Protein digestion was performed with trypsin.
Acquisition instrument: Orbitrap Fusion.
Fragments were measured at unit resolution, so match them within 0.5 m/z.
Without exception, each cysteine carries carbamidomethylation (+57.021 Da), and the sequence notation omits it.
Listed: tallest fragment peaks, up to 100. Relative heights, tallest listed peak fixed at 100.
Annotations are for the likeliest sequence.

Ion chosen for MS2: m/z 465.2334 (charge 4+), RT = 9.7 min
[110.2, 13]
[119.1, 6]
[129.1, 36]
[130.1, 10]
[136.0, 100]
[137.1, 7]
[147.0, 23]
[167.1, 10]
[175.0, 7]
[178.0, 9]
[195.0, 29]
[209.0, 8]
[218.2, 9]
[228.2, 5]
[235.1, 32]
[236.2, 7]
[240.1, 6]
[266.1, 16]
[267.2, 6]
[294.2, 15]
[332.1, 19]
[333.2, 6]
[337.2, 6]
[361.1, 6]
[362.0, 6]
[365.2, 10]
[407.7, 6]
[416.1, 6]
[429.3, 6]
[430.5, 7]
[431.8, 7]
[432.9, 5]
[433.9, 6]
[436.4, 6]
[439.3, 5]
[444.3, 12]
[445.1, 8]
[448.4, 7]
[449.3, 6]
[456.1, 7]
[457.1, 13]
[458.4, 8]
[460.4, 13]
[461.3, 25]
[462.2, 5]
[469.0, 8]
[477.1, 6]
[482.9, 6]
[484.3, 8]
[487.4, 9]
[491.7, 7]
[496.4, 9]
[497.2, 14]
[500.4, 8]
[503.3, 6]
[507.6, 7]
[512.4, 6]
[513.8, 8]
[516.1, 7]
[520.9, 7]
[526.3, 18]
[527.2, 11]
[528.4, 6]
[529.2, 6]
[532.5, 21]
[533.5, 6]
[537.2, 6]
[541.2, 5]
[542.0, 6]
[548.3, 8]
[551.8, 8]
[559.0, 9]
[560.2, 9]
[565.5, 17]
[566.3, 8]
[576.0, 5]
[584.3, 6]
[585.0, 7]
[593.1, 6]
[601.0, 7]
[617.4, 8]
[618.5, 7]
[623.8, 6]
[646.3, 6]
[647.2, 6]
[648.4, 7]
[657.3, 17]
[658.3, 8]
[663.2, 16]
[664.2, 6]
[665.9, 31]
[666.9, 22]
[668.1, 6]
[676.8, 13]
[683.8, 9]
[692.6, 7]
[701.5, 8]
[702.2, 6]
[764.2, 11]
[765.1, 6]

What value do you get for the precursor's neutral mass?
Evaluating 4 × (m/z − 1.00728) gives 1856.904 Da.

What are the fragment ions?
147.0: y1 +K, 332.1: y3 +NA, 526.3: y5 +GH, 663.2: y6 +H, 764.2: y7 +T, 496.4: y9²⁺ +NL, 665.9: y12²⁺ +PNQ, 457.1: b4, 129.1: y1-H2O, 235.1: a2 or y4²⁺, 136.0: immonium Y, 664.2: y6 M+1, 765.1: y7 M+1

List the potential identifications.
* YVGHAPNQNLTHGHNAK [99%]

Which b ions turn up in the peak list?
b4.

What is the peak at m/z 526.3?
m/z 526.3 is labelled y5, which refers to the last 5 residues (GHNAK), charge 1+.

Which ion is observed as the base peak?
That peak, m/z 136.0, is immonium Y: the immonium ion of tyrosine.

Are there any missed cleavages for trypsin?
Missed cleavages: none.